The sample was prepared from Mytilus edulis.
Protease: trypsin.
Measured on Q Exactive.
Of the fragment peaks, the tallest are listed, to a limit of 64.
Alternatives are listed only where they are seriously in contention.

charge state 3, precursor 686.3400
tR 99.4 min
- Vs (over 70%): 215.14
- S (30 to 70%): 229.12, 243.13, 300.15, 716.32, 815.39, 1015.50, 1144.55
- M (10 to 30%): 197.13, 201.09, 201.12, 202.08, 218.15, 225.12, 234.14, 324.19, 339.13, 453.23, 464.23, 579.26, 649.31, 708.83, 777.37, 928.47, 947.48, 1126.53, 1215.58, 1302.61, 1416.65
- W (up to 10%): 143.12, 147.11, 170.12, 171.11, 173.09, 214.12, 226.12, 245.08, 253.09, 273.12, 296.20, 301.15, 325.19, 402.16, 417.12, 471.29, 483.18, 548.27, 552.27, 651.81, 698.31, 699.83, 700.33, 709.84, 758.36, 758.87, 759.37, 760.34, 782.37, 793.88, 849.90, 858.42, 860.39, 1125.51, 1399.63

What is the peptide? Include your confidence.
EIVEAVNSAESIVHDTESK
Certainty: 0.99
Next best: none found

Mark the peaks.
215.14 (a2), 716.32 (y6), 815.39 (y7), 229.12 (int. VE), 1015.50 (y9), 243.13 (b2), 1144.55 (y10), 300.15 (int. VEA), 1215.58 (y11), 1416.65 (y13), 579.26 (y5), 1302.61 (y12), 201.12 (int. SI), 234.14 (y2), 324.19 (b3-18), 464.23 (y4), 928.47 (y8), 708.83 (y13^2), 201.09 (int. EA), 1126.53 (y10-18), 453.23 (b4-18), 225.12 (b2-18), 202.08 (int. NS), 698.31 (y6-18), 793.88 (y15^2), 253.09 (int. HD), 147.11 (y1), 214.12 (int. VN), 651.81 (y12^2), 1399.63 (y13-17), 173.09 (y3-18^2), 143.12 (int. AV-28), 759.37 (y14^2 iso2), 402.16 (int. NSAE), 849.90 (y16-17^2), 171.11 (int. AV), 758.87 (y14^2 iso1), 273.12 (int. NSA), 758.36 (y14^2), 483.18 (int. HDTE), 699.83 (y13-18^2)

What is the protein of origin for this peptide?
DnaK (MEDL_37204, A0A8S3T4L3), residues 577 to 595.

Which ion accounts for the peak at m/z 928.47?
m/z 928.47 = y8; the last 8 residues (IVHDTESK), charge 1+.

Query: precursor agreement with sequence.
Since the calculated m/z is 686.3393, the error works out to +1.0 ppm.